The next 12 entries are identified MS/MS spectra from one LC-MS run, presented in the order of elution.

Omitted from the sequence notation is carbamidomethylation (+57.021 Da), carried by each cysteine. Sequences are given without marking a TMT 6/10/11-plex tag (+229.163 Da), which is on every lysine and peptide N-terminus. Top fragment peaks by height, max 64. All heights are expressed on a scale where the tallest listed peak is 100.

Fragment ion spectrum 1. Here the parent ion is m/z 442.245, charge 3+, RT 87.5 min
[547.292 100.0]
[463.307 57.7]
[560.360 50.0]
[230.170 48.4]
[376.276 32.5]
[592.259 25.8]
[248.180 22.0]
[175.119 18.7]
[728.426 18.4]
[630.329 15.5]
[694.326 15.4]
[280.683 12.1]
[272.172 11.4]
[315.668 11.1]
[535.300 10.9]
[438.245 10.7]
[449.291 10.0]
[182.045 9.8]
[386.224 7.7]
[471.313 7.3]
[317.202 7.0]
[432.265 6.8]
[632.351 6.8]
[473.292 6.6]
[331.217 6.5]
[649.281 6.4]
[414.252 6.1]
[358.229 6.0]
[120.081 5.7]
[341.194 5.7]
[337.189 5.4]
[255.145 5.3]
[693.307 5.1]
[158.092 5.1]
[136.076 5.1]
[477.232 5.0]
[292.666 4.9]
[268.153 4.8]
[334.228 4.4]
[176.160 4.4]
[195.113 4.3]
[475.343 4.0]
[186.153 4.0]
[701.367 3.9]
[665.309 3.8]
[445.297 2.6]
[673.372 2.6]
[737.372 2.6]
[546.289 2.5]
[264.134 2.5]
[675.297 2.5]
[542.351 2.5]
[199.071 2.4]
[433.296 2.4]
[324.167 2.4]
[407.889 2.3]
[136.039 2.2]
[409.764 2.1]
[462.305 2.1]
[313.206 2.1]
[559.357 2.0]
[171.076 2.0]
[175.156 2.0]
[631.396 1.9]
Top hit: TTDM(ox)APSK [99%]
Mods: oxidation on M4; Molecular formula: C50[13C]8H99N11[15N]2O19S; Explained intensity: 56%; Protein's organism: Homo sapiens
Fragment ions: cleaved tag 230.170 | y3-NH3^2+ 272.172 | y3^2+ 280.683 | b1 331.217 | y1 376.276 | b2-H2O 414.252 | b2 432.265 | y2-H2O 445.297 | y2 463.307 | y3-H2O 542.351 | b3 547.292 | y3 560.360 | b4-CH4SO 630.329 | y4 631.396 | b4 694.326 | b5-CH4SO 701.367

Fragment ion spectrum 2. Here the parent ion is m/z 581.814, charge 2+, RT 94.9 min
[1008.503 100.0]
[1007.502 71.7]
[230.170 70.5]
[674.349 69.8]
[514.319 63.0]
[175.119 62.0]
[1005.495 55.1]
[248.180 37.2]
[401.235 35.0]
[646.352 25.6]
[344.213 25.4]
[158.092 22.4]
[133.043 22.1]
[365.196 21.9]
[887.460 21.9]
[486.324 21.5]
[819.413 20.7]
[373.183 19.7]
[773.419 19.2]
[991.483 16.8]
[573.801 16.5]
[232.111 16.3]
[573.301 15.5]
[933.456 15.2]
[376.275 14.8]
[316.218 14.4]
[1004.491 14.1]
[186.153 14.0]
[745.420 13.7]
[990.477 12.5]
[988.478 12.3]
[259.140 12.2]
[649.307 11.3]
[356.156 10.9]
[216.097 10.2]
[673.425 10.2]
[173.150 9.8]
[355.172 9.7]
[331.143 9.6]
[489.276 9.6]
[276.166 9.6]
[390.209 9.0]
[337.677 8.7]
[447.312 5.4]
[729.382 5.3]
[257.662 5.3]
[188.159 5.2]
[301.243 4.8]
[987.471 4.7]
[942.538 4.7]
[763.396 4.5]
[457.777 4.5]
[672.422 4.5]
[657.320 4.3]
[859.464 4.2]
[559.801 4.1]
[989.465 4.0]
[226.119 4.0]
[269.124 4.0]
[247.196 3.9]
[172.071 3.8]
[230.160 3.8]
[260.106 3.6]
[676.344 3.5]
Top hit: NGLCVNTR [99%]
Mods: only the fixed ones; Molecular formula: C44[13C]4H84N15[15N]O15S; Explained intensity: 54%; Protein's organism: Homo sapiens
Fragment ions: imm. C(cam) 133.043 | y1-NH3 158.092 | y1 175.119 | cleaved tag 230.170 | y2-NH3 259.140 | y2 276.166 | a1 316.218 | int GLC 331.143 | b1 344.213 | y3-NH3 373.183 | y3 390.209 | b2 401.235 | a3 486.324 | y4 489.276 | b3 514.319 | precursor-NH3^2+ 573.301 | precursor-NH3^2+ M+1 573.801 | a4 646.352 | y5 649.307 | b4-NH3 657.320 | b4 674.349 | a5 745.420 | b5 773.419 | y7 819.413 | a6 859.464 | b6 887.460

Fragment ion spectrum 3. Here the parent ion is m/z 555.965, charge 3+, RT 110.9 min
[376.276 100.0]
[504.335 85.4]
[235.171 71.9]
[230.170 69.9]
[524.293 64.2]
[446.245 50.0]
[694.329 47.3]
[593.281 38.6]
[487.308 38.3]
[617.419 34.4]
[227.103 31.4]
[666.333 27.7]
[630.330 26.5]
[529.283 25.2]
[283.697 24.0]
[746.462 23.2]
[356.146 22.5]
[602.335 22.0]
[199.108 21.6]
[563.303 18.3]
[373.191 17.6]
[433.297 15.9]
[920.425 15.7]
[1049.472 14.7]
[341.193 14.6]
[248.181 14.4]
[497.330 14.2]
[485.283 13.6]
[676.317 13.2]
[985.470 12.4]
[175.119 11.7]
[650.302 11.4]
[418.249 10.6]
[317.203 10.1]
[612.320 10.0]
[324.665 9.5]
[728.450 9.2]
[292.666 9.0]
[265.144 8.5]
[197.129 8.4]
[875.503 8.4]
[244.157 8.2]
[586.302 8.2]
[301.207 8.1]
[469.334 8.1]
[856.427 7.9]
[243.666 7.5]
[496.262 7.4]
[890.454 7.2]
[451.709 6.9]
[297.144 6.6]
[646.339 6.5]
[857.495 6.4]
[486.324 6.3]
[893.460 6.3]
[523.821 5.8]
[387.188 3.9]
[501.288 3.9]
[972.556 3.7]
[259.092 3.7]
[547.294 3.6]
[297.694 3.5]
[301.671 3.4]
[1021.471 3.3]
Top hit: SEM(ox)TPEELQK [99%]
Mods: oxidation on M3; Molecular formula: C65[13C]8H122N14[15N]2O25S; Explained intensity: 63%; Protein's organism: Homo sapiens
Fragment ions: int TP 199.108 | int PE 227.103 | cleaved tag 230.170 | y2-NH3^2+ 244.157 | int EE 259.092 | b1 317.203 | int PEE 356.146 | y1 376.276 | a2 418.249 | b2 446.245 | y2-H2O 486.324 | y2-NH3 487.308 | y2 504.335 | b3-CH4SO 529.283 | b3 593.281 | y3 617.419 | b4-CH4SO 630.330 | a4 666.333 | b4-H2O 676.317 | b4 694.329 | y4-H2O 728.450 | y4 746.462 | b6-CH4SO 856.427 | y5-H2O 857.495 | y5 875.503 | b6 920.425 | y6 972.556 | b7-CH4SO 985.470 | a7 1021.471 | b7 1049.472

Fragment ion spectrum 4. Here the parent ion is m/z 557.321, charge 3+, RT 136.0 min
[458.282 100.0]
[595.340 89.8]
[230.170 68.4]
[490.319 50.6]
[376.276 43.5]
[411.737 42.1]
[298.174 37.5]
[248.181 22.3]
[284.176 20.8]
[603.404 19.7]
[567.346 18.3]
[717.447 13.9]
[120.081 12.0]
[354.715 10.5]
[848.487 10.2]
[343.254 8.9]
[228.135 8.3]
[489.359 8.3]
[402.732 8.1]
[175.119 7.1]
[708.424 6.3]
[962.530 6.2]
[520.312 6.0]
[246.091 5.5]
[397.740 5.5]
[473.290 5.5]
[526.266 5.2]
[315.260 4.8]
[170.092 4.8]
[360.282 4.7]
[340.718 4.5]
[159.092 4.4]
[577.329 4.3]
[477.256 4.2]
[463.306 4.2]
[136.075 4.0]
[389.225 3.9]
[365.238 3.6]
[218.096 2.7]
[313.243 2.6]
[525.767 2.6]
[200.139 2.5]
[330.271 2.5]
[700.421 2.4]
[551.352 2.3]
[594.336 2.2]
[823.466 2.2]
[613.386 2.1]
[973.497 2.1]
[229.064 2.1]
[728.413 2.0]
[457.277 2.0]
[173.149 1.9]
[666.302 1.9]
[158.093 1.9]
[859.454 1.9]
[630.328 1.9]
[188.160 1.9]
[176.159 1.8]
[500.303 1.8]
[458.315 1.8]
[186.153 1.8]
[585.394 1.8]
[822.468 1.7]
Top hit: LDHINMNLNK [99%]
Mods: only the fixed ones; Molecular formula: C67[13C]8H126N18[15N]2O20S; Explained intensity: 78%; Protein's organism: Homo sapiens
Fragment ions: int IN-CO 200.139 | int NM-CO 218.096 | int IN 228.135 | cleaved tag 230.170 | int NM 246.091 | b3^2+ 298.174 | a1 315.260 | b1 343.254 | b4^2+ 354.715 | y1 376.276 | b5-H2O^2+ 402.732 | b5^2+ 411.737 | b2 458.282 | y2-NH3 473.290 | b6^2+ 477.256 | y2 490.319 | b7-NH3^2+ 525.767 | a3 567.346 | b3-H2O 577.329 | y3-H2O 585.394 | b3 595.340 | y3 603.404 | y4-NH3 700.421 | b4 708.424 | y4 717.447 | b5 822.468 | y5 848.487 | y6 962.530

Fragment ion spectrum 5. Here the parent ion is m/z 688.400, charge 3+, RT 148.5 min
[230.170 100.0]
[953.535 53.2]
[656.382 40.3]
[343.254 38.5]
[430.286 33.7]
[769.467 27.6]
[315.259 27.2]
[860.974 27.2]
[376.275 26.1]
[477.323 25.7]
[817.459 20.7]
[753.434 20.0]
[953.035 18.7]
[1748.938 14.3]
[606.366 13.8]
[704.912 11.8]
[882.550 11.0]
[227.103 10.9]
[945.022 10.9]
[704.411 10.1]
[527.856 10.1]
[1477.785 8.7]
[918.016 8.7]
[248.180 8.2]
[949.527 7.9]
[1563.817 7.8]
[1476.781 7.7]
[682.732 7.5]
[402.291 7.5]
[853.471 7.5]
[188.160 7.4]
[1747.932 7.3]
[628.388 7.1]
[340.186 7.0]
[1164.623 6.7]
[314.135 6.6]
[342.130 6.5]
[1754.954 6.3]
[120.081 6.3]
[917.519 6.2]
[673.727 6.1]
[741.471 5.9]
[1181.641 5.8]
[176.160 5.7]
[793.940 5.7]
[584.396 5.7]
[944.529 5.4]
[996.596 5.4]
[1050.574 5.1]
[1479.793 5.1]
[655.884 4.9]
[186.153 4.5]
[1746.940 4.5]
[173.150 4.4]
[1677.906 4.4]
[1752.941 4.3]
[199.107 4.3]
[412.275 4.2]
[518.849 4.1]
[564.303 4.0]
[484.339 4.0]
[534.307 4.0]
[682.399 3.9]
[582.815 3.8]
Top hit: LSPELLNTGRFETK [99%]
Mods: only the fixed ones; Molecular formula: C87[13C]8H157N21[15N]2O27; Explained intensity: 69%; Protein's organism: Homo sapiens
Fragment ions: imm. F 120.081 | int PE-CO 199.107 | int PE 227.103 | cleaved tag 230.170 | int SPE 314.135 | a1 315.259 | int PEL 340.186 | b1 343.254 | y1 376.275 | a2 402.291 | b2-H2O 412.275 | b2 430.286 | y2 477.323 | y7^2+ 534.307 | y8-NH3^2+ 582.815 | y3 606.366 | a4 628.388 | b10^2+ 655.884 | b4 656.382 | precursor-H2O^3+ 682.399 | precursor-NH3^3+ 682.732 | y10^2+ 704.411 | y10^2+ M+1 704.912 | a5 741.471 | y4 753.434 | b5 769.467 | b12^2+ 793.940 | y12^2+ 817.459 | y13^2+ 860.974 | b6 882.550 | y6-NH3 949.527 | b7 996.596 | y7-NH3 1050.574 | y8-NH3 1164.623 | y8 1181.641

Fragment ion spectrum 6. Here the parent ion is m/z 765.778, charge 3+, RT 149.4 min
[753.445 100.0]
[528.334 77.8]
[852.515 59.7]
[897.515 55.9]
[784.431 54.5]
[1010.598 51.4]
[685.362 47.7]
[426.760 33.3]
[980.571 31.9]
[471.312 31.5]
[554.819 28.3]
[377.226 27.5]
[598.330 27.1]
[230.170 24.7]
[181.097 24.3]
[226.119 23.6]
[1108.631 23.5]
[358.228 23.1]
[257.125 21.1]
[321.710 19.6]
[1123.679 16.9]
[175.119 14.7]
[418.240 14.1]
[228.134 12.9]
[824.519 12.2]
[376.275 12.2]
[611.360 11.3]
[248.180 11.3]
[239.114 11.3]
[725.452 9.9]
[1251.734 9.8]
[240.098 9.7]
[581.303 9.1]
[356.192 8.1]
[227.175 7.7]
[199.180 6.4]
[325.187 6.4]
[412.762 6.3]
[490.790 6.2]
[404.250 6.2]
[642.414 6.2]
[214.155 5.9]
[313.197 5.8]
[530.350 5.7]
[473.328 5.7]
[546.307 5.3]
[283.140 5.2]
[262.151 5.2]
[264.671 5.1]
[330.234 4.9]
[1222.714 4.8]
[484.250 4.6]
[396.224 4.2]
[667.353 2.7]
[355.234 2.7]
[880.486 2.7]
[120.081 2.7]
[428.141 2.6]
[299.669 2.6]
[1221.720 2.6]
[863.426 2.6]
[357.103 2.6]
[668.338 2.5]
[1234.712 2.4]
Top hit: QLGPQVQQIILVSPM(ox)GVSR [90%]
Mods: oxidation on M15; Molecular formula: C98[13C]4H176N27[15N]O29S; Explained intensity: 68%; Protein's organism: Homo sapiens
Fragment ions: y1 175.119 | cleaved tag 230.170 | y2 262.151 | y5^2+ 283.140 | int PQV 325.187 | a1 330.234 | int QII 355.234 | int QVQ 356.192 | b1 358.228 | int LGPQ 396.224 | y4 418.240 | b2 471.312 | int QVQQ 484.250 | b3 528.334 | int PQVQQ 581.303 | y6-CH4SO 598.330 | y7-CH4SO 685.362 | a5 725.452 | b5 753.445 | y8-CH4SO 784.431 | a6 824.519 | b6 852.515 | y9-CH4SO 897.515 | b7 980.571 | y10-CH4SO 1010.598 | b8 1108.631 | y11-CH4SO 1123.679 | b9 1221.720 | y12-CH4SO 1251.734

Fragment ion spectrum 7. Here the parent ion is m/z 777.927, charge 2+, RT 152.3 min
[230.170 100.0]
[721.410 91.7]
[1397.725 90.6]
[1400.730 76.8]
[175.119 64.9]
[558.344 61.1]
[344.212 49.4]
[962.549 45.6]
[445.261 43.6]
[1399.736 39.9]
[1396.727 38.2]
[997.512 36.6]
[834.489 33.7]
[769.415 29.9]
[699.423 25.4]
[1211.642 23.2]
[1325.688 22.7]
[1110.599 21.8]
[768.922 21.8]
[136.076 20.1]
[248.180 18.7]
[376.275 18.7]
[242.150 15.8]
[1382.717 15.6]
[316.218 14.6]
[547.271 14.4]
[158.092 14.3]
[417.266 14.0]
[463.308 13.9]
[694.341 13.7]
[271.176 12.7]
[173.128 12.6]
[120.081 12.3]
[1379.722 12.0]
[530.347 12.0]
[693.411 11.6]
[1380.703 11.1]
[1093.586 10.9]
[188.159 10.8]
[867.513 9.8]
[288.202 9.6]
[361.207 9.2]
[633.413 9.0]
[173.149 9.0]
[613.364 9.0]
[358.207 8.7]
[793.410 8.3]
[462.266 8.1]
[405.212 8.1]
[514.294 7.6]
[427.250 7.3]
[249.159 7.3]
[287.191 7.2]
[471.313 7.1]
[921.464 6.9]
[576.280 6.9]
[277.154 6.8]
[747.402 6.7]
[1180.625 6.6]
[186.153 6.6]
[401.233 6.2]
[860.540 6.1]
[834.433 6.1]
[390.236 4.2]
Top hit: NTLYLQMSSLR [99%]
Mods: only the fixed ones; Molecular formula: C65[13C]4H116N17[15N]O20S; Explained intensity: 59%; Protein's organism: Homo sapiens
Fragment ions: imm. Y 136.076 | y1-NH3 158.092 | y1 175.119 | cleaved tag 230.170 | int LQ 242.150 | int LY-CO 249.159 | y2-NH3 271.176 | int LY 277.154 | y2 288.202 | a1 316.218 | b1 344.212 | y3-NH3 358.207 | int LYL 390.236 | int YLQ 405.212 | a2 417.266 | b2-H2O 427.250 | b2 445.261 | y4 462.266 | a3 530.347 | b3 558.344 | y5-NH3 576.280 | a4 693.411 | b4 721.410 | precursor-H2O^2+ 768.922 | precursor-NH3^2+ 769.415 | b5 834.489 | b6 962.549 | y8 997.512 | b7 1093.586 | y9 1110.599 | b8 1180.625 | y10 1211.642

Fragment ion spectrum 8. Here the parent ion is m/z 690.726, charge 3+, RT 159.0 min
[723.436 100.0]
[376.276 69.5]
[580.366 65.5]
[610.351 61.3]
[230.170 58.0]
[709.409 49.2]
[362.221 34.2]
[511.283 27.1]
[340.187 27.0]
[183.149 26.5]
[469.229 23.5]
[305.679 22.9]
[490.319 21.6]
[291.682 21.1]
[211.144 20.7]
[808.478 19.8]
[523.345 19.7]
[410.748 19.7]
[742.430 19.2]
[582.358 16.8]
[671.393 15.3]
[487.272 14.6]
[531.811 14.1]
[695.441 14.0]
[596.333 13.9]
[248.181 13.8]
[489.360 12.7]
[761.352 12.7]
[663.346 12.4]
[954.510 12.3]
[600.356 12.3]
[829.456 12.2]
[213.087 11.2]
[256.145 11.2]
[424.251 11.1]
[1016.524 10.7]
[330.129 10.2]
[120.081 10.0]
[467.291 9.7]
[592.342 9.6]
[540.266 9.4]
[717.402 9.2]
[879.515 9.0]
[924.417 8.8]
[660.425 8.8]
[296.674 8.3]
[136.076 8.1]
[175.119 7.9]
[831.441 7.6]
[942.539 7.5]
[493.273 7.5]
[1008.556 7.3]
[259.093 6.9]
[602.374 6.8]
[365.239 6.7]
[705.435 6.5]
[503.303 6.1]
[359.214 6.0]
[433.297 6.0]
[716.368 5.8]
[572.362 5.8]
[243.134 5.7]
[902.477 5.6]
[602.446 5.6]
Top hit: GHSVLPLEEAVEGFK [99%]
Mods: only the fixed ones; Molecular formula: C89[13C]8H154N20[15N]2O27; Explained intensity: 72%; Protein's organism: Homo sapiens
Fragment ions: imm. F 120.081 | int LP-CO 183.149 | int LP 211.144 | cleaved tag 230.170 | int LE 243.134 | b3^2+ 256.145 | int EE 259.093 | b4-H2O^2+ 296.674 | b4^2+ 305.679 | int EEA 330.129 | int PLE 340.187 | b5^2+ 362.221 | y1 376.276 | b6^2+ 410.748 | b2 424.251 | b7^2+ 467.291 | int PLEE 469.229 | b3-H2O 493.273 | b3 511.283 | y2 523.345 | b8^2+ 531.811 | int PLEEA 540.266 | y3 580.366 | a4 582.358 | b4-H2O 592.342 | b9^2+ 596.333 | b4 610.351 | a5 695.441 | y4 709.409 | b5 723.436 | y5 808.478 | y6 879.515 | y7 1008.556

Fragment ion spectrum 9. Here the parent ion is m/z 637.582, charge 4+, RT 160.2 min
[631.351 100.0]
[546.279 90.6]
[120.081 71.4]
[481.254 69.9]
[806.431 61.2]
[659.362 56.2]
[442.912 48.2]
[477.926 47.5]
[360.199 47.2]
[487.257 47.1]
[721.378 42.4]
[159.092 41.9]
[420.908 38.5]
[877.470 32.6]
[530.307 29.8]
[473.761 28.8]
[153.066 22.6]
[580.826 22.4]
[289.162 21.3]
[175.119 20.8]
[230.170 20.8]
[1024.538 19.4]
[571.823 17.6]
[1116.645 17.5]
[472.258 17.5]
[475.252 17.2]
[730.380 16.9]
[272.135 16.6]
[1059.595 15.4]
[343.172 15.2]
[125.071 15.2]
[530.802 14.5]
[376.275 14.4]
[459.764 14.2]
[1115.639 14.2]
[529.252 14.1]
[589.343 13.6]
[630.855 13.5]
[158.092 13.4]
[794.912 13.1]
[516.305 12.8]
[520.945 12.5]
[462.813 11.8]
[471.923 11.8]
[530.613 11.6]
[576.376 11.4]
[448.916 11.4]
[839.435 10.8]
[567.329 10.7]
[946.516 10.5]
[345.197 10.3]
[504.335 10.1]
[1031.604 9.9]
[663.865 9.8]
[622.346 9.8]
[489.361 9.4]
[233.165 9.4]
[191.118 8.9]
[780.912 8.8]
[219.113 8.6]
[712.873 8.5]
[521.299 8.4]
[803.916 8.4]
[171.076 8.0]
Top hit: DRLSASSLTM(ox)ESFAFLWAGGR [90%]
Mods: oxidation on M10; Molecular formula: C110[13C]4H176N29[15N]O34S; Explained intensity: 48%; Protein's organism: Homo sapiens
Fragment ions: imm. F 120.081 | y1-NH3 158.092 | imm. W 159.092 | y1 175.119 | int FA-CO 191.118 | int FA 219.113 | cleaved tag 230.170 | y3-NH3 272.135 | y3 289.162 | y4-NH3 343.172 | b1 345.197 | y4 360.199 | b7^2+ 473.761 | b8-H2O^2+ 521.299 | y5-NH3 529.252 | b8^2+ 530.307 | y5 546.279 | b9-H2O^2+ 571.823 | b9^2+ 580.826 | y6 659.362 | y7 806.431 | y8 877.470 | b7 946.516 | y9 1024.538 | a8 1031.604 | b8 1059.595

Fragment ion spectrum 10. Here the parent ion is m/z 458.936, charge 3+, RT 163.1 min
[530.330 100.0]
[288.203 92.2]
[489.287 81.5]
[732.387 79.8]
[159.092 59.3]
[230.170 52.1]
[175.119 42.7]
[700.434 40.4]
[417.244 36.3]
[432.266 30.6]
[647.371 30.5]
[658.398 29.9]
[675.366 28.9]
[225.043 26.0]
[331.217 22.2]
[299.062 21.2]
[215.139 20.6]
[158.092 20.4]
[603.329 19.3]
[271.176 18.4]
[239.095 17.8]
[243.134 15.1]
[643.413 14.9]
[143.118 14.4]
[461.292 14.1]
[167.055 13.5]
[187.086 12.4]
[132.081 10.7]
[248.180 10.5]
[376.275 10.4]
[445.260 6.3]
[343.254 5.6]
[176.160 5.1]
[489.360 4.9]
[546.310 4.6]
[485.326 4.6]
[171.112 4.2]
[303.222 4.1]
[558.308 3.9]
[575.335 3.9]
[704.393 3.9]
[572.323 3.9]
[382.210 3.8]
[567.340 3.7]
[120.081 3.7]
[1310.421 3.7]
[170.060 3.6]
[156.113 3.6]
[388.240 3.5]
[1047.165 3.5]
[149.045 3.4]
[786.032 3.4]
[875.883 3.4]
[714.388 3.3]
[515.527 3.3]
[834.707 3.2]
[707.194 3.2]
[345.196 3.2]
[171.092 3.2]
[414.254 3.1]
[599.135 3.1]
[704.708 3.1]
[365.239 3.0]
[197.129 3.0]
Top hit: TTGWGILEIR [99%]
Mods: only the fixed ones; Molecular formula: C60[13C]4H104N15[15N]O17; Explained intensity: 74%; Protein's organism: Homo sapiens
Fragment ions: int GI-CO 143.118 | y1-NH3 158.092 | imm. W 159.092 | int GI 171.112 | y1 175.119 | int LE-CO 215.139 | cleaved tag 230.170 | int LE 243.134 | y2-NH3 271.176 | y2 288.203 | a1 303.222 | b1 331.217 | b2-H2O 414.254 | y3 417.244 | b2 432.266 | a3 461.292 | b3 489.287 | y4 530.330 | y5 643.413 | a4 647.371 | b4 675.366 | y6 700.434 | a5 704.393 | b5 732.387

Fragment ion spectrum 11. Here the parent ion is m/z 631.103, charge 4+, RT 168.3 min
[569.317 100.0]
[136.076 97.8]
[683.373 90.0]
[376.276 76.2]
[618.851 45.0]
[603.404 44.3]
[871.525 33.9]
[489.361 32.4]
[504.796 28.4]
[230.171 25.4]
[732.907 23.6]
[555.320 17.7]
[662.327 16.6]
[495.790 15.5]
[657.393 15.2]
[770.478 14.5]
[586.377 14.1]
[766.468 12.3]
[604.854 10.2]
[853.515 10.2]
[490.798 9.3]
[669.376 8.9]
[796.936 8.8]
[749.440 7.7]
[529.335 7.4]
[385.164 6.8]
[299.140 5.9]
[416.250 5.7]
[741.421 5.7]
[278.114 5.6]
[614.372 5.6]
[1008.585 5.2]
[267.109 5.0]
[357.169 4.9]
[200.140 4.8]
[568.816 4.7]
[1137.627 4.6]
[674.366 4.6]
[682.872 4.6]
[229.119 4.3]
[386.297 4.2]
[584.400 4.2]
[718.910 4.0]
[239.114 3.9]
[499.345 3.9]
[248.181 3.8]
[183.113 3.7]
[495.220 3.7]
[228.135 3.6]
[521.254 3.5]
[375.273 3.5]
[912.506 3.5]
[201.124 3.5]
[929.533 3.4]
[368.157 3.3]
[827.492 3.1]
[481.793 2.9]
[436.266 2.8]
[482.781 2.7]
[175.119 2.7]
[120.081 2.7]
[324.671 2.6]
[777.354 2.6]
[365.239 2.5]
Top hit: WLQLTHEVEVQYYNIK [99%]
Mods: only the fixed ones; Molecular formula: C113[13C]8H183N25[15N]2O31; Explained intensity: 83%
Fragment ions: imm. Y 136.076 | int VQ-CO 200.140 | int EV-CO 201.124 | int VQ 228.135 | int EV 229.119 | cleaved tag 230.171 | int TH 239.114 | int HE 267.109 | int YN 278.114 | int THE 368.157 | y1 376.276 | b1 416.250 | y2 489.361 | int HEVE 495.220 | b6-H2O^2+ 495.790 | b6^2+ 504.796 | b2 529.335 | b7^2+ 569.317 | y3-NH3 586.377 | y3 603.404 | b8^2+ 618.851 | b3 657.393 | b9-H2O^2+ 674.366 | b9^2+ 683.373 | b10^2+ 732.907 | y4-NH3 749.440 | y4 766.468 | b4 770.478 | b11^2+ 796.936 | b5-H2O 853.515 | b5 871.525 | y5-NH3 912.506 | y5 929.533 | b6 1008.585 | b7 1137.627

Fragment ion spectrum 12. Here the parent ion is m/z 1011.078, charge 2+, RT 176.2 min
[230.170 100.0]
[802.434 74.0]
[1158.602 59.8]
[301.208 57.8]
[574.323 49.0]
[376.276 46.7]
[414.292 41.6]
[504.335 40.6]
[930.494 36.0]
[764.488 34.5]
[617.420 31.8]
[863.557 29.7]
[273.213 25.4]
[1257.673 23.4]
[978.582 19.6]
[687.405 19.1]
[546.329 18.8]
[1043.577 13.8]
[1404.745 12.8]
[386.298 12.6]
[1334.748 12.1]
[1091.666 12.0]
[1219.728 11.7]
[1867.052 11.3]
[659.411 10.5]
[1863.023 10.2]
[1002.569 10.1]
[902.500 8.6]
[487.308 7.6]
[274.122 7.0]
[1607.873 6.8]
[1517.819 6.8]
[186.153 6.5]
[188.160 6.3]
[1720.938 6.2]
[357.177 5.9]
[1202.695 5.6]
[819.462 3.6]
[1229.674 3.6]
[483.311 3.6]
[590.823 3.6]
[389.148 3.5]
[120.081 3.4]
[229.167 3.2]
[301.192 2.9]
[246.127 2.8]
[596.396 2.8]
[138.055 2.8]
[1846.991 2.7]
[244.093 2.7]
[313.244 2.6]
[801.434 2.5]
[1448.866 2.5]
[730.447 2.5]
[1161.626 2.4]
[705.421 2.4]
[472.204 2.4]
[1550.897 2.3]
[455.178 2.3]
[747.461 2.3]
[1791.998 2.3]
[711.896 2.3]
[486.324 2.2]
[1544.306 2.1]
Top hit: ALCIDQLDVFLQK [99%]
Mods: only the fixed ones; Molecular formula: C86[13C]8H155N19[15N]2O25S; Explained intensity: 89%; Protein's organism: Homo sapiens
Fragment ions: imm. F 120.081 | cleaved tag 230.170 | int DQ 244.093 | int LC-CO 246.127 | a1 273.213 | int LC 274.122 | b1 301.208 | int IDQ 357.177 | y1 376.276 | a2 386.298 | int CID 389.148 | b2 414.292 | int DQLD 472.204 | y2-H2O 486.324 | y2-NH3 487.308 | y2 504.335 | b3 574.323 | y3 617.420 | a4 659.411 | b4 687.405 | y4-NH3 747.461 | y4 764.488 | b5 802.434 | y5 863.557 | a6 902.500 | b6 930.494 | y6 978.582 | precursor-NH3^2+ 1002.569 | b7 1043.577 | y7 1091.666 | b8 1158.602 | y8-NH3 1202.695 | y8 1219.728 | a9 1229.674 | b9 1257.673 | y9 1334.748 | b10 1404.745 | b11 1517.819 | y11 1607.873 | y12 1720.938

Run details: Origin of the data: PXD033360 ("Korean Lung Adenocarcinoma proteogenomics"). Organism: Homo sapiens. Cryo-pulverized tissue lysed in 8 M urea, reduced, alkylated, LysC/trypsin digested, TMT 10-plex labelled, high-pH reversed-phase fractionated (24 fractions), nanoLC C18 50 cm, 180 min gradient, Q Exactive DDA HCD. Experimental condition: material: lung tissue; clinical group: never-smoker lung adenocarcinoma without EGFR or ALK alteration; extract: tryptic peptides, high-pH reversed-phase fraction, global proteome; fraction: 15. Proteolysis: trypsin. Mass spectrometer Q Exactive, fragmentation HCD.